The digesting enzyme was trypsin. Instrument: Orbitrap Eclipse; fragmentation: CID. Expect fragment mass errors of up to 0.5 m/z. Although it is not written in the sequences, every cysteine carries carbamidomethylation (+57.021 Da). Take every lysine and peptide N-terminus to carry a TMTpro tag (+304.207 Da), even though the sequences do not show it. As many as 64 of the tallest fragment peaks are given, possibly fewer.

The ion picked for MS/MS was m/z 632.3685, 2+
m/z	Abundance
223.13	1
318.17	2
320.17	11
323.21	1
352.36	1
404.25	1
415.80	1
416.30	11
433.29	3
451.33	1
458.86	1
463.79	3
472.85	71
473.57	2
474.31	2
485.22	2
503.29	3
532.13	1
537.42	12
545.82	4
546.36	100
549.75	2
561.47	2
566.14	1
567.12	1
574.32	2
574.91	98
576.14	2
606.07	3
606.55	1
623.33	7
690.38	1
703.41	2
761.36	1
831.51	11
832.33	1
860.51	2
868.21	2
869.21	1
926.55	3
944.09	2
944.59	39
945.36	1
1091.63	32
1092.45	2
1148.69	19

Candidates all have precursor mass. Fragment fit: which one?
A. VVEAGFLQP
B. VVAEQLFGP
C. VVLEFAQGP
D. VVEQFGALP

Choice B (VVAEQLFGP). b and y ions matched to peaks: 7 for A, 14 for B, 6 for C and 5 for D.

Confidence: near certain
Matched peaks: y3 (320.17) | y4 (433.29) | b2 (503.29) | b4 (703.41) | b5 (831.51) | b6 (944.59) | b7 (1091.63) | b8 (1148.69) | b6-H2O (926.55) | a3 (546.36) | precursor-H2O^2 (623.33) | b5+i (832.33) | b7+i (1092.45)